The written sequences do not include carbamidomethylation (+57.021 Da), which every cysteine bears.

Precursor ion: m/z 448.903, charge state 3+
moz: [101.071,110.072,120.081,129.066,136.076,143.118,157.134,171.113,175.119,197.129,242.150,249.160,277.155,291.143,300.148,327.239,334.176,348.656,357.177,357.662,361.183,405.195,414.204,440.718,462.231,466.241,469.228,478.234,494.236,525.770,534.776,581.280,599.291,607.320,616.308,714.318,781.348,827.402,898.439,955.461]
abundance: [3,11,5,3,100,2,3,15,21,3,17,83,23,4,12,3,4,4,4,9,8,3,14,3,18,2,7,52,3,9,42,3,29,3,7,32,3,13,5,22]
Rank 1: LYLGALDHTADR
Confidence: confident
Mods: none
Elemental formula: C59H93N17O19
Theoretical neutral mass: 1343.6834 Da
Intensity explained: 96%
Bond coverage: 10 of 11
Species: Homo sapiens
Observed mass: 1343.687 Da
Ions assigned: 101.071 -> GA-CO internal | 110.072 -> imm H | 129.066 -> GA internal | 136.076 -> imm Y | 143.118 -> LG-CO internal | 171.113 -> LG internal | 175.119 -> y1 | 242.150 -> LGA internal | 249.160 -> a2 | 277.155 -> b2 | 291.143 -> y5-H2O(2+) | 300.148 -> y5(2+) | 334.176 -> YLG internal | 348.656 -> y6-H2O(2+) | 357.177 -> GALD internal | 357.662 -> y6(2+) | 361.183 -> y3 | 405.195 -> y7-H2O(2+) | 414.204 -> y7(2+) | 440.718 -> y8-H2O(2+) | 462.231 -> y4 | 469.228 -> y9-H2O(2+) | 478.234 -> y9(2+) | 525.770 -> y10-H2O(2+) | 534.776 -> y10(2+) | 581.280 -> y5-H2O | 599.291 -> y5 | 616.308 -> y11(2+) | 714.318 -> y6 | 827.402 -> y7 | 898.439 -> y8 | 955.461 -> y9

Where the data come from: The sample was prepared from Homo sapiens. Spectra were acquired by HCD fragmentation.